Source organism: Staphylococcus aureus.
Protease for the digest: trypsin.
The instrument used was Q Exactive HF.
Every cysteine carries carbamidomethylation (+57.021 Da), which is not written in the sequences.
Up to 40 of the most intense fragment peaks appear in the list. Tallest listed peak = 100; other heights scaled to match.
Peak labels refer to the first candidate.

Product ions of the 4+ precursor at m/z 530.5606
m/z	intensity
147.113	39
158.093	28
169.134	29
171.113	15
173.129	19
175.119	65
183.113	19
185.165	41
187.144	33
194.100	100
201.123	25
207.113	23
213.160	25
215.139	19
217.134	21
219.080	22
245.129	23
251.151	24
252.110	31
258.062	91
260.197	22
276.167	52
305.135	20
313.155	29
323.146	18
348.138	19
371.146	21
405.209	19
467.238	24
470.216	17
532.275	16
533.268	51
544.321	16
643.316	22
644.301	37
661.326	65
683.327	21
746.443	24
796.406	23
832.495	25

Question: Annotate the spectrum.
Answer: 147.113 y1, 252.110 b2, 260.197 y2, 305.135 b3-H2O, 323.146 b3, 467.238 b8++, 470.216 b4, 683.327 b6, 796.406 b7, 832.495 y7

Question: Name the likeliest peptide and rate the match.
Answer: HNAFVNIHLIKPFLNTLK - high

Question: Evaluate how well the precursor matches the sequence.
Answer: The m/z calculates to 530.5598, so the error is +1.5 ppm.

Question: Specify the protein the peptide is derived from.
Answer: Endoribonuclease MazF (A0A1C9ZYL8), residues 58 to 75.